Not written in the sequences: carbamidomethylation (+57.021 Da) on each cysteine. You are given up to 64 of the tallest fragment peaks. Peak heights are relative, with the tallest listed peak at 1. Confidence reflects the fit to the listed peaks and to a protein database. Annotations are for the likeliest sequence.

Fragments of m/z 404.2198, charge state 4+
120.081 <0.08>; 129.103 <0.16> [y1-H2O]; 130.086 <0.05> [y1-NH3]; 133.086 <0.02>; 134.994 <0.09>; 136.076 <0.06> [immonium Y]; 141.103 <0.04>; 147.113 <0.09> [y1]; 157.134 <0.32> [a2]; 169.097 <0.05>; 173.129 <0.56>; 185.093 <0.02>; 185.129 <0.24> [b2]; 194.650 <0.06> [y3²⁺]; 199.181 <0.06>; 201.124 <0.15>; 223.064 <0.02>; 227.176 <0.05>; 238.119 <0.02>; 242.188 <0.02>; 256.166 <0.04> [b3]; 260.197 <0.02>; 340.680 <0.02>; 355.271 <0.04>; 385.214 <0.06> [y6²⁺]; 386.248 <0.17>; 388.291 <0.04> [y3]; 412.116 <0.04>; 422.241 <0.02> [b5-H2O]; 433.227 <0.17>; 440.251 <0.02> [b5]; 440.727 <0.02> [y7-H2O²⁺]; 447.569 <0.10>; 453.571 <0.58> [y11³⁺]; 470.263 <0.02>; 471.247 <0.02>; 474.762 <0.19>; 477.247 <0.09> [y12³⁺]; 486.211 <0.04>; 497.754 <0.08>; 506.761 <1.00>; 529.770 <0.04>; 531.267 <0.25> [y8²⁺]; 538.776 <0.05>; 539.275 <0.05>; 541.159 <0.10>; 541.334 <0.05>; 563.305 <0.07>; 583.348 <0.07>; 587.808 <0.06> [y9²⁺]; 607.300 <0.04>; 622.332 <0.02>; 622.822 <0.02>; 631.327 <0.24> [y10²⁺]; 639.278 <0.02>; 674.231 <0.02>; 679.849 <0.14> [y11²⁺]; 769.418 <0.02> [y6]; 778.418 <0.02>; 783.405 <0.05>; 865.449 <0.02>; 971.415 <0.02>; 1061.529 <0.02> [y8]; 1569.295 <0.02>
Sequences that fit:
1. ALAPSIYEHEDIKK - 0.98
Mods: none
Molecular formula: C73H116N18O23
Error: +2.5 ppm
Backbone bonds with an ion: 8 of 13
Order not fixed by the main ion series: A1-L2, Y7-E8, H9-D11, I12-K13

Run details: The sample under study is from Homo sapiens. Note that fragmentation was by HCD.